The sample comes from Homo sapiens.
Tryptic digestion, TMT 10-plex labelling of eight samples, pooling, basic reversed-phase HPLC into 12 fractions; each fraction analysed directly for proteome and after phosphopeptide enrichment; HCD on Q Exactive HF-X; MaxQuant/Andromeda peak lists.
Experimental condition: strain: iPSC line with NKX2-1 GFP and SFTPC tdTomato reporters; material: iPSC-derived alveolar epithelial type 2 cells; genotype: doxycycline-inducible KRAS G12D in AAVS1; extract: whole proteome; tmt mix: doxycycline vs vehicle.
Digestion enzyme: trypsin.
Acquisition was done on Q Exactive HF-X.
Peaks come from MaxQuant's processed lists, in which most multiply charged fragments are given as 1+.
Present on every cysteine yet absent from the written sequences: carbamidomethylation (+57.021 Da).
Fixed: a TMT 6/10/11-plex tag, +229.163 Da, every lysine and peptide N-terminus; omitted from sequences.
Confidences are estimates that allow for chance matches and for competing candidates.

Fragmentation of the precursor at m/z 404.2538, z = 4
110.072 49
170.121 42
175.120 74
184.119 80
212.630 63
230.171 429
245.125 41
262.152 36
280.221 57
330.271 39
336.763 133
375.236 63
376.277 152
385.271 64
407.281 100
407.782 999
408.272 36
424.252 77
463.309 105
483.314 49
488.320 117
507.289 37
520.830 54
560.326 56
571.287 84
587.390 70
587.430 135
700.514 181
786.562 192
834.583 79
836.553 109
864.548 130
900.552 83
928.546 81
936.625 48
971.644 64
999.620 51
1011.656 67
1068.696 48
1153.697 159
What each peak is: 175.120 y1 +R | 262.152 y2 +S | 375.236 y3 +I | 488.320 y4 +L | 587.390 y5 +V | 184.119 b1(2+) +H | 424.252 b2 +G | 212.630 b2(2+) | 571.287 b3 +M(+15.99) | 928.546 b4 +K | 245.125 y2-NH3 | 507.289 b3-CH4SO | 864.548 b4-CH4SO | 900.552 a4 | 110.072 immonium H | 230.171 cleaved tag
Assignment: HGM(+15.99)KVVLISR (99%)
Theoretical neutral mass: 1612.9853 Da
Bonds covered: 9 of 9
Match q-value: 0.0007
Protein match: Very-long-chain 3-oxoacyl-CoA reductase (HSD17B12, Q53GQ0)
Position in protein: 73-82
Organism: Homo sapiens
Residues the ladder does not order: none